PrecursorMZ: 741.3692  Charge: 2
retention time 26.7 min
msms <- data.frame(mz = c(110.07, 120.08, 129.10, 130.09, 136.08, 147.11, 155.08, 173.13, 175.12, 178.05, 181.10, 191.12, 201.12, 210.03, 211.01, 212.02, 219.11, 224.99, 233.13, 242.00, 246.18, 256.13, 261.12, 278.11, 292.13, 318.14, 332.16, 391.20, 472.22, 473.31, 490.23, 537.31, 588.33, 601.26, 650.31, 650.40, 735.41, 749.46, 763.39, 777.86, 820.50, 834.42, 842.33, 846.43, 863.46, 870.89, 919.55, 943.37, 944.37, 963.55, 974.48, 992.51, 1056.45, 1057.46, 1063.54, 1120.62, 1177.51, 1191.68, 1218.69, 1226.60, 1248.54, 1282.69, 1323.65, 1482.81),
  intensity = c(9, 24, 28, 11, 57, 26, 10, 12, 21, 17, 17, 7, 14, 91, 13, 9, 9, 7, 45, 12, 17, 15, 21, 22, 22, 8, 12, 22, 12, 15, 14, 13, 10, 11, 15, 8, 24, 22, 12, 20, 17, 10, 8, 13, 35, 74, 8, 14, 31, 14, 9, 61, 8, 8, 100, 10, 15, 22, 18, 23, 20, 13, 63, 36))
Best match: TGPYAEQFDNIVK
Certainty: confident
Molecular formula: C67H100N16O22
Monoisotopic mass: 1480.7198 Da
Precursor mass error: +2.7 ppm
Share of listed intensity explained: 42%
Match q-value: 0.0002
Observed mass: 1480.724 Da
Peak assignments: 147.11 is y1 | 246.18 is y2 | 473.31 is y4 | 588.33 is y5 | 735.41 is y6 | 863.46 is y7 | 992.51 is y8 | 1063.54 is y9 | 1226.60 is y10 | 1323.65 is y11 | 256.13 is b3 | 490.23 is b5 | 129.10 is y1-H2O | 130.09 is y1-NH3 | 846.43 is y7-NH3 | 472.22 is b5-H2O | 601.26 is b6-H2O | 318.14 is internal GPY | 332.16 is internal PYA | 120.08 is immonium F | 136.08 is immonium Y
Probably mixed in: TVTAM(+15.99)DVVYALKR (2+, m/z 741.90): 175.12 is y1 | 201.12 is b2 | 650.40 is y5 | 749.46 is y6 | 963.55 is y8 | 1282.69 is y11

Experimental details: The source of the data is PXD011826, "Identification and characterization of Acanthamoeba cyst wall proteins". Derived from Acanthamoeba castellanii str. Neff. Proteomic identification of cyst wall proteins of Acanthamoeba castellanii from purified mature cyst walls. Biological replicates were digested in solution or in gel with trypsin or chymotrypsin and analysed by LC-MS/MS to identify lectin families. Experimental condition: strain: Neff; material: purified mature cyst walls. Protease for the digest: trypsin.